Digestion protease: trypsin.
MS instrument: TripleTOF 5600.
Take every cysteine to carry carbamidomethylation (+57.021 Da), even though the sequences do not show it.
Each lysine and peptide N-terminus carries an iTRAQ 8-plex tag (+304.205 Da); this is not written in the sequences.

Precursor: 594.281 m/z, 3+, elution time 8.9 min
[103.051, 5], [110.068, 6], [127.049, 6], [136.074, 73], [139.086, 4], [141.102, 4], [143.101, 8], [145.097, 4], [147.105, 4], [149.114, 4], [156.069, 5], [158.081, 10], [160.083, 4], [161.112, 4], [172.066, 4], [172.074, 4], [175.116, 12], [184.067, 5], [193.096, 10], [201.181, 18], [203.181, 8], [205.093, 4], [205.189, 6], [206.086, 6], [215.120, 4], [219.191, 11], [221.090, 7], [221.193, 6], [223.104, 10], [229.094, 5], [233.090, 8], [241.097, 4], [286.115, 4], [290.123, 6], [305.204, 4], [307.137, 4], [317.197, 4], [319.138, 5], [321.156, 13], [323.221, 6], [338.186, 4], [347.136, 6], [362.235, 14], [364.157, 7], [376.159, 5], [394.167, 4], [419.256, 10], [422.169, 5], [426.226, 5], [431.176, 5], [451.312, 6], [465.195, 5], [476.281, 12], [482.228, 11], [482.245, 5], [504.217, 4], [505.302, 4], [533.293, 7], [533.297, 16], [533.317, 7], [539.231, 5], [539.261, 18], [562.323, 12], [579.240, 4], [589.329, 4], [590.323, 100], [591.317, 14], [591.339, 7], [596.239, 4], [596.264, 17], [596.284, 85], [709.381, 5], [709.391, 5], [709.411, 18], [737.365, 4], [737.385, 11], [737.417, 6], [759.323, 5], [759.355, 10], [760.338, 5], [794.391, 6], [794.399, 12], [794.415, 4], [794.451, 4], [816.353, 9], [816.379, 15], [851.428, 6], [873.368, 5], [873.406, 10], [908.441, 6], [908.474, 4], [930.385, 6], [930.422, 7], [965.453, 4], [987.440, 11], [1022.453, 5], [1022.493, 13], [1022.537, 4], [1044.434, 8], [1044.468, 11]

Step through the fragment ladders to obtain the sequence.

In neutral form, the 3+ precursor at m/z 594.281 has a mass of 1779.821 Da.

y series, C-terminal end first, starting from the mass of water plus a proton (19.018):
y1 175.116: +156.098 = R
y2 338.186: +163.070 = Y
y4 482.228: +144.042 = a gap that may be G + S (this step gives no order)
y5 539.261: +57.033 = G
y6 596.284: +57.023 = G
y7 759.355: +163.071 = Y
y? 930.422: +171.067 = a gap that may be G + N (this step gives no order)
y? 987.440: +57.018 = G
Between the last y ion and the whole peptide (MH+): 793.39 = unidentified residues

Reading from the N-terminal end, the b series starts at a proton (1.007):
b1 362.235: +361.228 = G with the terminal +304.21
b2 419.256: +57.021 = G
b3 476.281: +57.025 = G
b4 533.297: +57.016 = G
b5 590.323: +57.026 = G
b6 737.385: +147.062 = F
b7 794.415: +57.030 = G
b8 851.428: +57.013 = G
b9 908.441: +57.013 = G
b? 1022.493: +114.052 = a gap consistent with N, or G + G

Putting the steps together: GGGGGFGGG[gap 114.052]YGG[gap 144.042]YR. This is not a full sequence.

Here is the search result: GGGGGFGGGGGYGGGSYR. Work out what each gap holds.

The gap of 114.052 is GG, calculated 114.043.
The gap of 144.042 is GS, calculated 144.053.
Calculated mass 1779.823 Da; observed 1779.821 Da.

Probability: 99%
Identified fragments: immonium Y 136.074 | y1 175.116 | int GGGG 229.094 | int GGGF 319.138 | y2-NH3 321.156 | y2 338.186 | b1 362.235 | b2 419.256 | b3 476.281 | y4 482.228 | a4 505.302 | b4 533.297 | y5 539.261 | a5 562.323 | b5 590.323 | y13^2 596.264 | y6 596.284 | a6 709.391 | b6 737.385 | y7 759.355 | b7 794.415 | y8 816.353 | b8 851.428 | y9 873.368 | b9 908.441 | y10 930.422 | y11 987.440 | b11 1022.493 | y12 1044.434